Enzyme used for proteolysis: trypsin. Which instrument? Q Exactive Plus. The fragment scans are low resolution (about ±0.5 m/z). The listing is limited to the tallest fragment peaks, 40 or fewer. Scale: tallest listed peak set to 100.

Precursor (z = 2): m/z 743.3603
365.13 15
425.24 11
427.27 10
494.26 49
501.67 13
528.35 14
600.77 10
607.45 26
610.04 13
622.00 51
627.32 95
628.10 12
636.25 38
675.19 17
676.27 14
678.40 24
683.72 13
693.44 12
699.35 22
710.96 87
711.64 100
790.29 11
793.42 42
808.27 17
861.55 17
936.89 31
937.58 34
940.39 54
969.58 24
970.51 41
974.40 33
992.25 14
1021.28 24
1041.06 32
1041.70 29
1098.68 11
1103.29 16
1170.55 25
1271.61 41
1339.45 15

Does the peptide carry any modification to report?
Yes, namely oxidation on M11.

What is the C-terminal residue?
Lysine, i.e. K.

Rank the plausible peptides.
TLTETFDAIEM(ox)AK
Probability correct: 99%

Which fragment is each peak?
{"940.39": "y8", "494.26": "y4", "793.42": "y7", "1271.61": "y11", "636.25": "y11 2+", "1041.70": "y9", "607.45": "y5", "1170.55": "y10", "678.40": "y6", "861.55": "b8-H2O", "808.27": "b7", "1339.45": "b12", "365.13": "y3", "528.35": "b5-H2O", "693.44": "b6", "790.29": "b7-H2O", "427.27": "b4-H2O"}

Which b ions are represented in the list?
b6, b7 and b12.

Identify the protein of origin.
Enolase (eno, P37869), residues 345 to 357.

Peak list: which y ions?
y3, y4, y5, y6, y7, y8, y9, y10 and y11.